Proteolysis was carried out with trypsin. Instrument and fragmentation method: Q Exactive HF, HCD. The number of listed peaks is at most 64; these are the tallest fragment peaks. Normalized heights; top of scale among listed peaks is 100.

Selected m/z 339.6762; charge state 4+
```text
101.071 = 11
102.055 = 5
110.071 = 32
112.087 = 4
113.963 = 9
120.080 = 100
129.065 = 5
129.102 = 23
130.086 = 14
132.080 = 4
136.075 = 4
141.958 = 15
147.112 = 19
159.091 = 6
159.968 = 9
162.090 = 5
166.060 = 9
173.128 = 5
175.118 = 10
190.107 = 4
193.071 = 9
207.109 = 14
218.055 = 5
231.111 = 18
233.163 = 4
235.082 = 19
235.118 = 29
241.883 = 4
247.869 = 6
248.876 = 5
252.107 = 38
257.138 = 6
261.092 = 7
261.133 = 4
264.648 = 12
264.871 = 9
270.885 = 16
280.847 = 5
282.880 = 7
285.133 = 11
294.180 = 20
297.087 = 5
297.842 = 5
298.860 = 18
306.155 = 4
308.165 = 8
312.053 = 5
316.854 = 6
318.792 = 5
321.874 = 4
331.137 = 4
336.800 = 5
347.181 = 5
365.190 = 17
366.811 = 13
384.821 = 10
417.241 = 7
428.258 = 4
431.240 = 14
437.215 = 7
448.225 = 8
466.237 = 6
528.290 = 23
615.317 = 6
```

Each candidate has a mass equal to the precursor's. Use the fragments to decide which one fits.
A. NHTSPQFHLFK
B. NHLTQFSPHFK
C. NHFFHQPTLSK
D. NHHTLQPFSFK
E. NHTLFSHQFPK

NHLTQFSPHFK, labeled B. Matched b and y ions by option: 3 for A, 10 for B, 2 for C, 5 for D and 3 for E.

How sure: 99%
Assigned peaks:
101.071: Imm-Q
110.071: Imm-H
120.080: Imm-F
129.102: y1-H2O
130.086: y1-NH3
147.112: y1
235.082: b2-NH3
235.118: int(PH)
252.107: b2
257.138: int(HF-CO)
264.648: y4^2
285.133: int(HF)
294.180: y2
308.165: y5^2
347.181: b3-H2O
365.190: b3
431.240: y3
437.215: y7-NH3^2
448.225: b4-H2O
466.237: b4
528.290: y4
615.317: y5